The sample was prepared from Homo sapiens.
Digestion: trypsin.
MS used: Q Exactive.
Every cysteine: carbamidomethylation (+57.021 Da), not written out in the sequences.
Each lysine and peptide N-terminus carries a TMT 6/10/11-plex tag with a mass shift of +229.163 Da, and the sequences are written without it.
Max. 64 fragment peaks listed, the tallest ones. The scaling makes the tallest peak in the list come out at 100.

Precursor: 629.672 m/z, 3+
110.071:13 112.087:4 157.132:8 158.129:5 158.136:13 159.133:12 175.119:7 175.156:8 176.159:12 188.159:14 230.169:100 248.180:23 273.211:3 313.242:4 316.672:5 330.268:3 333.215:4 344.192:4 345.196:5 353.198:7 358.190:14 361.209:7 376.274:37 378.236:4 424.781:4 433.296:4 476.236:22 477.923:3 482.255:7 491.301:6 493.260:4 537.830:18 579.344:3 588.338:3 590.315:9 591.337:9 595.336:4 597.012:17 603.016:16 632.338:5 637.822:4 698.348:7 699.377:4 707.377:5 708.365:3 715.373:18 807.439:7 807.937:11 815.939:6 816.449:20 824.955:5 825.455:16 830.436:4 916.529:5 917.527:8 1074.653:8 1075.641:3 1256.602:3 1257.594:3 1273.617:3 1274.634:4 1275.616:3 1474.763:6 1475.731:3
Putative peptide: MDRT(ph)PEKDK (confidence 0.99)
Chemical formula: C69[13C]12H139N17[15N]3O26PS | Monoisotopic mass: 1885.9941 Da | Matched intensity: 45% | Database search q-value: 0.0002 | Protein: E3 ubiquitin-protein ligase RBBP6 (RBBP6, Q7Z6E9) | Residues: 1191-1199
Peak annotations: [(230.169, "intact tag"), (376.274, "y1"), (476.236, "b2"), (715.373, "b4-H3PO4"), (537.830, "y5^2+"), (597.012, "parent-H3PO4^3+"), (358.190, "b4-H3PO4^2+"), (1074.653, "y5"), (361.209, "b1"), (491.301, "y2"), (707.377, "b8-H3PO4^2+"), (632.338, "b3"), (316.672, "b3^2+"), (333.215, "a1"), (112.087, "imm(R-NH3)"), (424.781, "y3^2+"), (579.344, "y6-H3PO4^2+")]